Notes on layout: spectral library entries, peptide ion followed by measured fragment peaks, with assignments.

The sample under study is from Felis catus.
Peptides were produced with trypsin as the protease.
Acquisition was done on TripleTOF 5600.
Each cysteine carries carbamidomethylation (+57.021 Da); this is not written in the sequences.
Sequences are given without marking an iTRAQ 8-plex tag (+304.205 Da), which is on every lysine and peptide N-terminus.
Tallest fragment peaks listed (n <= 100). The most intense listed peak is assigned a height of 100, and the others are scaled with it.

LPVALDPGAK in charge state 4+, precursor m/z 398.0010
```
127.086 = 5;
129.101 = 5;
130.085 = 4;
136.074 = 3;
139.086 = 11;
141.092 = 10;
143.100 = 11;
143.110 = 7;
145.102 = 20;
147.110 = 12;
149.115 = 8;
155.080 = 16;
157.133 = 7;
159.094 = 3;
159.108 = 3;
161.110 = 4;
162.096 = 2;
163.095 = 2;
163.110 = 3;
169.133 = 40;
171.111 = 3;
183.112 = 2;
185.088 = 3;
185.126 = 8;
188.150 = 5;
192.157 = 3;
197.128 = 27;
201.125 = 3;
201.182 = 33;
203.182 = 13;
205.189 = 13;
211.104 = 3;
213.084 = 7;
213.110 = 2;
215.120 = 4;
219.192 = 15;
221.193 = 7;
223.200 = 7;
226.118 = 6 int(PGA);
229.115 = 4;
258.177 = 5;
268.165 = 27 int(PVA);
270.104 = 6;
270.115 = 2;
282.164 = 2;
286.144 = 2;
300.155 = 8 int(ALD);
304.168 = 2;
304.218 = 9;
304.234 = 11;
305.209 = 32;
305.210 = 25 cleaved tag;
313.184 = 3;
323.204 = 2;
337.187 = 2;
353.250 = 5;
372.232 = 2;
381.238 = 2;
381.255 = 5;
383.195 = 4;
390.292 = 8;
390.307 = 6 a1;
404.276 = 6;
409.201 = 2;
417.295 = 4;
418.294 = 100 b1;
419.243 = 2;
419.321 = 3;
420.241 = 2;
422.239 = 2;
433.276 = 2;
450.323 = 2;
451.312 = 60 y1;
452.305 = 3;
468.276 = 2;
478.278 = 2;
496.267 = 20;
496.284 = 18;
498.279 = 2;
515.347 = 2 b2;
517.367 = 4;
522.351 = 13 y2;
531.371 = 2;
532.324 = 3;
548.360 = 4;
550.379 = 2;
579.342 = 2;
579.375 = 19 y3;
579.411 = 2;
586.417 = 3 a3;
614.418 = 11 b3;
650.356 = 3;
651.335 = 2;
676.401 = 3;
676.420 = 5;
676.430 = 13 y4;
685.427 = 2;
685.447 = 6 b4;
685.466 = 5;
913.566 = 3 b6
```
Conf.: confident

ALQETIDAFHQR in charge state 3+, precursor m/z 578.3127
```
110.073 = 46 imm H;
129.103 = 14;
130.064 = 8;
130.088 = 7;
136.078 = 51;
139.089 = 15;
141.097 = 18;
143.107 = 26;
145.105 = 22;
147.113 = 25;
149.117 = 8;
155.089 = 7;
159.093 = 33;
161.114 = 8;
175.121 = 34 y1;
187.146 = 10;
199.182 = 37;
201.122 = 12;
201.184 = 34;
203.186 = 15;
205.194 = 18;
217.136 = 7;
219.195 = 23;
221.197 = 15;
223.203 = 11;
229.118 = 11;
241.085 = 8;
245.127 = 10;
249.156 = 8;
251.106 = 28;
266.125 = 9;
279.097 = 26;
279.109 = 9;
286.149 = 9 y2-17;
303.177 = 26 y2;
304.222 = 7;
304.233 = 7;
305.209 = 29;
305.211 = 8 cleaved tag;
310.180 = 31;
342.204 = 15;
360.256 = 8;
362.226 = 7;
376.250 = 100 b1;
392.181 = 15;
393.192 = 8;
418.206 = 14;
418.302 = 7;
420.239 = 29;
423.210 = 7 y3-17;
425.204 = 22;
440.236 = 18 y3;
440.279 = 12;
440.295 = 9;
442.266 = 21;
447.284 = 10;
451.319 = 54;
452.332 = 8;
461.338 = 15 a2;
468.274 = 30;
489.333 = 58 b2;
505.259 = 8;
507.230 = 7;
533.223 = 9;
539.295 = 7;
551.387 = 7;
558.347 = 7;
566.338 = 7;
567.328 = 7;
570.278 = 7 y4-17;
581.352 = 11;
581.368 = 17;
587.291 = 10;
587.315 = 10 y4;
600.343 = 7;
617.384 = 30 b3;
617.407 = 11;
641.308 = 7 y5-17;
658.325 = 17;
658.351 = 35 y5;
660.338 = 8;
694.415 = 7;
694.444 = 11;
746.437 = 15 b4;
756.353 = 9 y6-17;
770.394 = 7;
771.414 = 10;
773.364 = 55 y6;
773.402 = 7;
774.338 = 8;
774.393 = 12;
830.430 = 7;
883.575 = 8;
886.474 = 9;
929.426 = 7;
929.464 = 24;
930.504 = 11;
987.493 = 8 y8;
987.525 = 9;
1116.540 = 8 y9
```
Conf.: confident

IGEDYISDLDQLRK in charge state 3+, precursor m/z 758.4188
```
110.073 = 41;
129.101 = 18;
130.064 = 18;
136.076 = 85 imm Y;
139.087 = 30;
141.092 = 22;
141.105 = 16;
143.098 = 23;
143.111 = 31;
145.101 = 48;
147.111 = 33;
149.117 = 28;
155.078 = 14;
157.099 = 37;
158.096 = 15;
159.093 = 35;
161.112 = 15;
163.112 = 24;
175.121 = 36;
183.149 = 15;
185.092 = 14;
201.119 = 26;
201.184 = 100;
203.184 = 41;
205.190 = 65;
219.196 = 43;
221.196 = 23;
223.200 = 41;
235.121 = 14;
245.080 = 15;
259.091 = 28;
279.100 = 16;
284.138 = 17;
302.086 = 14;
302.103 = 17;
304.227 = 16;
305.210 = 50 cleaved tag;
323.219 = 15;
333.172 = 14;
376.241 = 25;
390.293 = 17 a1;
416.247 = 13;
418.294 = 78 b1;
419.247 = 18;
424.779 = 19 y4^2+;
437.167 = 13;
440.285 = 14;
451.315 = 98 y1;
465.169 = 16;
468.273 = 20;
475.309 = 23 b2;
538.840 = 16 y6^2+;
544.353 = 24;
548.360 = 19;
552.349 = 13;
552.378 = 16;
559.232 = 14;
596.316 = 13;
623.409 = 15;
625.292 = 14;
628.356 = 14;
630.300 = 13;
679.377 = 13;
685.441 = 15;
696.419 = 16 y9^2+;
705.392 = 24;
719.384 = 45 b4;
756.497 = 13;
761.458 = 14;
772.483 = 18;
806.409 = 36;
807.401 = 14;
834.437 = 26;
847.453 = 14;
847.575 = 14;
848.549 = 29 y4;
882.429 = 29;
920.990 = 14;
928.464 = 24;
928.989 = 13;
946.561 = 22 y5-17;
955.464 = 13;
963.591 = 13 y5;
985.008 = 15;
995.515 = 14 b6;
1015.552 = 18;
1063.063 = 14;
1076.679 = 13 y6;
1076.715 = 17;
1077.647 = 16;
1099.623 = 13;
1122.586 = 14;
1191.602 = 15;
1277.759 = 15;
1278.684 = 15;
1278.725 = 19 y8;
1391.762 = 16;
1516.963 = 18;
1970.050 = 25;
2109.155 = 16
```
Conf.: confident